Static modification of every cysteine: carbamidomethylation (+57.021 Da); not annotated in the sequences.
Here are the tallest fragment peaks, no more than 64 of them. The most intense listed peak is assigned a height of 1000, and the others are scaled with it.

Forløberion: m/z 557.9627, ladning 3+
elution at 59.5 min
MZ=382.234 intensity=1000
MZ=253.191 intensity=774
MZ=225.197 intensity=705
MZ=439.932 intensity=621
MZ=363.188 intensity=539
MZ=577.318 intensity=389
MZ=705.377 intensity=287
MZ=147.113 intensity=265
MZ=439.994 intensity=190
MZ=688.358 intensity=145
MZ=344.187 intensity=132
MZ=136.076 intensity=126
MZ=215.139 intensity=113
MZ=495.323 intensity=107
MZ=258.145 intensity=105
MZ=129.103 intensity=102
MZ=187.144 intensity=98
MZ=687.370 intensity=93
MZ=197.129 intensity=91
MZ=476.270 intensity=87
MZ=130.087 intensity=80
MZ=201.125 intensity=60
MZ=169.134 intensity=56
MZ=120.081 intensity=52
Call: (+26)-ILELEDDIQTISEK, fairly confident
Error: +2.9 ppm; Cleavages seen: 8 of 13; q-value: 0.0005; Organism: Homo sapiens; Precursor neutral mass: 1670.866 Da; Residues whose order the peaks leave open: I1-L2, E5-I8, S12-E13
Fragment matches: b3 382.234; b2 253.191; a2 225.197; y3 363.188; y5 577.318; y6 705.377; y1 147.113; y6-NH3 688.358; y6-H2O++ 344.187; internal TI 215.139; b4 495.323; y2-H2O 258.145; y1-H2O 129.103; internal TI-CO 187.144; y6-H2O 687.370; internal TI-H2O 197.129; y4 476.270; y1-NH3 130.087; internal IS 201.125

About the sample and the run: In terms of species, the sample is from Homo sapiens. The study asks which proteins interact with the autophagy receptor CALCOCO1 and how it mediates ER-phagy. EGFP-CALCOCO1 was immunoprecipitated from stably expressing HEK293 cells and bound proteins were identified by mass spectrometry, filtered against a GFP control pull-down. Experimental condition: strain: Flp-In T-REx HEK293; material: cell lysate; genotype: stable expression of EGFP-CALCOCO1; treatment: bait: EGFP-CALCOCO1; extract: GFP immunoprecipitate. Digestion was done with trypsin. Instrument: Q Exactive (fragmentation by HCD).